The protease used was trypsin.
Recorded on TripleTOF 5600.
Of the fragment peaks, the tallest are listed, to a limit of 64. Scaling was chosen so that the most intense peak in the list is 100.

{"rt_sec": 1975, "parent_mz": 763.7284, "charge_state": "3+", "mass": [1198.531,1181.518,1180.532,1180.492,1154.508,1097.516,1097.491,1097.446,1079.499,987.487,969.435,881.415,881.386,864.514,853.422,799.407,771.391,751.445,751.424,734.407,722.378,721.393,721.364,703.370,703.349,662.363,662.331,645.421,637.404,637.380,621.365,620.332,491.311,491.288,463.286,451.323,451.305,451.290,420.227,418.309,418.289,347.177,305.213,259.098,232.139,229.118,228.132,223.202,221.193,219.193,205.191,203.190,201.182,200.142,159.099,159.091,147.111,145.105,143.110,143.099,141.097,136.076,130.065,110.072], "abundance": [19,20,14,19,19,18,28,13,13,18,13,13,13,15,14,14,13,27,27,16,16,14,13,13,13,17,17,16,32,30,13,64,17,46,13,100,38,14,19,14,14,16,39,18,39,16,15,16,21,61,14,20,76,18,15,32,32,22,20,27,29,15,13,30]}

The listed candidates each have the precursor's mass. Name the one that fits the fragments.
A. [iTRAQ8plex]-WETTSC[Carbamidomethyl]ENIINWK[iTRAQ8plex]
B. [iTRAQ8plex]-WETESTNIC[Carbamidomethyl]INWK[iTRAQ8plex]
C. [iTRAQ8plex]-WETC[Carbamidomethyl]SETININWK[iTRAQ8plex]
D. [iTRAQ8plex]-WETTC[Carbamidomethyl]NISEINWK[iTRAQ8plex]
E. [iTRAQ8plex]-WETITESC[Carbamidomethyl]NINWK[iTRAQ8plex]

C, which is [iTRAQ8plex]-WETC[Carbamidomethyl]SETININWK[iTRAQ8plex]. Matched b and y ions by option: 8 for A, 7 for B, 10 for C, 7 for D and 7 for E.

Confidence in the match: secure
Fragment ions: 159.091 Imm-W, 305.213 whole tag, 451.323 y1, 491.288 b1, 620.332 b2, 637.404 y2, 703.370 b3-H2O, 721.393 b3, 734.407 y3-NH3, 751.445 y3, 853.422 a4, 864.514 y4, 881.415 b4, 1097.491 b6, 1180.532 b7-H2O, 1198.531 b7